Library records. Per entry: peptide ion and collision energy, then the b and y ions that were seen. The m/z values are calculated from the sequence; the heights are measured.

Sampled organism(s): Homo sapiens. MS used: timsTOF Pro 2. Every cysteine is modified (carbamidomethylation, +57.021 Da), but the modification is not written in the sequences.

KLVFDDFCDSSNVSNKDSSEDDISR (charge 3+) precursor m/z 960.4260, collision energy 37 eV
• 341.255[50] b3
• 375.235[45] y3
• 488.323[65] b4
• 490.262[69] y4
• 576.262[100] y10(2+)
• 603.350[65] b5
• 633.284[4] y11(2+)
• 714.809[44] b12(2+)
• 718.377[55] b6
• 734.332[48] y6
• 821.364[33] y7
• 865.445[45] b7
• 870.388[58] y16(2+)
• 908.396[22] y8
• 927.901[9] y17(2+)
• 1023.423[32] y9
• 1138.964[57] y20(2+)
• 1151.517[36] y10
• 1196.478[68] y21(2+)
• 1270.012[40] y22(2+)
• 1319.546[41] y23(2+)
• 1352.592[30] y12
• 1376.088[43] y24(2+)
• 1428.610[51] b12

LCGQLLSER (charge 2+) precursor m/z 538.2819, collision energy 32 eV
• 391.194[94] y3
• 504.278[100] y4
• 617.362[31] y5
• 685.370[36] b6
• 802.442[52] y7
• 962.472[47] y8

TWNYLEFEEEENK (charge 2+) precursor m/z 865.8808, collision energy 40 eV
• 261.156[77] y2
• 288.134[100] b2
• 390.198[58] y3
• 402.177[46] b3
• 519.241[48] y4
• 565.241[67] b4
• 648.284[65] y5
• 678.325[92] b5
• 777.326[29] y6
• 807.367[67] b6
• 924.395[19] y7
• 1053.437[32] y8
• 1166.521[57] y9
• 1212.521[39] b9
• 1329.584[46] y10

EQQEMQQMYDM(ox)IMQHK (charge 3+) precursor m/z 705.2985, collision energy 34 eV
• 258.108[79] b2
• 284.172[76] y2
• 386.167[51] b3
• 402.199[72] y6(2+)
• 412.230[36] y3
• 515.210[33] b4
• 541.244[53] y8(2+)
• 543.271[100] y4
• 646.250[29] b5
• 656.355[43] y5
• 670.793[87] y10(2+)
• 734.823[62] y11(2+)
• 774.309[61] b6
• 800.343[66] y12(2+)
• 803.390[67] y6
• 864.864[90] y13(2+)
• 918.417[82] y7
• 928.894[76] y14(2+)
• 1033.408[47] b8
• 1081.480[49] y8
• 1212.521[77] y9

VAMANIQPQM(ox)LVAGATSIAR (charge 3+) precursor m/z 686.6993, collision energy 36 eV
• 547.320[100] y5
• 600.317[66] b6
• 618.357[85] y6
• 675.378[74] y7
• 728.376[35] b7
• 746.416[52] y8
• 845.484[31] y9

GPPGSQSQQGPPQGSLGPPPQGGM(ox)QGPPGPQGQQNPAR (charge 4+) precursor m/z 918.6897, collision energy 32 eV
• 524.246[65] b6
• 575.292[31] y11(2+)
• 585.310[55] y5
• 623.818[66] y12(2+)
• 739.337[77] b8
• 770.390[38] y7
• 867.396[36] b9
• 924.417[47] b10
• 1021.470[54] b11
• 1056.506[45] y21(2+)
• 1085.016[50] y22(2+)
• 1118.522[34] b12
• 1149.576[37] y11
• 1246.629[34] y12
• 1303.650[100] y13
• 1374.667[52] y28(2+)
• 1503.719[16] b16
• 1560.740[37] b17

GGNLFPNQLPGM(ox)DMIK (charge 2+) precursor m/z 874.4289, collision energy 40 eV
• 342.177[69] b4
• 489.246[67] b5
• 700.341[15] b7
• 807.374[41] y7
• 920.458[47] y8
• 941.484[38] b9
• 1048.517[40] y9
• 1259.612[100] y11

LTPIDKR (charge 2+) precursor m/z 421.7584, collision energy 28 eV
• 303.214[41] y2
• 418.241[24] y3
• 531.325[17] y4
• 628.378[100] y5
• 668.398[17] b6

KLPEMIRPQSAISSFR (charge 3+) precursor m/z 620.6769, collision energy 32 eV
• 242.186[40] b2
• 322.187[49] y2
• 409.219[35] y3
• 496.251[26] y4
• 574.812[44] y10(2+)
• 680.373[26] y6
• 696.874[50] y12(2+)
• 712.406[22] b6
• 726.406[36] b13(2+)
• 761.396[44] y13(2+)
• 767.405[19] y7
• 809.922[100] y14(2+)
• 866.464[29] y15(2+)
• 992.516[23] y9

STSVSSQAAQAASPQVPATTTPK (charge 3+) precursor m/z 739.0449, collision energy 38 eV
• 358.203[17] y7(2+)
• 462.219[50] b5
• 520.293[47] y10(2+)
• 547.309[53] y5
• 563.809[69] y11(2+)
• 599.327[90] y12(2+)
• 618.346[42] y6
• 677.310[51] b7
• 715.398[100] y7
• 748.347[44] b8
• 814.467[76] y8
• 819.384[53] b9
• 947.443[48] b10
• 1014.024[46] y21(2+)
• 1018.480[50] b11
• 1039.578[53] y10
• 1089.517[31] b12
• 1126.610[68] y11
• 1176.549[53] b13

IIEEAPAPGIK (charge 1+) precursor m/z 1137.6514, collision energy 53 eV
• 227.175[52] b2
• 414.271[100] y4
• 485.261[59] b4
• 485.308[50] y5
• 556.298[69] b5
• 582.361[60] y6
• 653.398[55] y7
• 724.388[80] b7
• 782.441[50] y8
• 911.483[54] y9
• 991.546[59] b10
• 1024.567[34] y10

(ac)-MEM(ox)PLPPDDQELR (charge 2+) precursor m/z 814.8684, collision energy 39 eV
• 303.101[39] b2
• 450.136[72] b3
• 545.304[23] y4
• 547.189[38] b4
• 660.273[22] b5
• 660.331[27] y5
• 872.411[20] y7
• 969.464[100] y8
• 1082.548[12] y9
• 1179.600[21] y10

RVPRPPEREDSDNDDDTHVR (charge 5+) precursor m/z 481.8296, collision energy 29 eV
• 256.177[90] b2
• 371.678[96] y6(2+)
• 411.246[100] y3
• 512.294[66] y4
• 627.321[84] y5
• 660.344[71] b11(2+)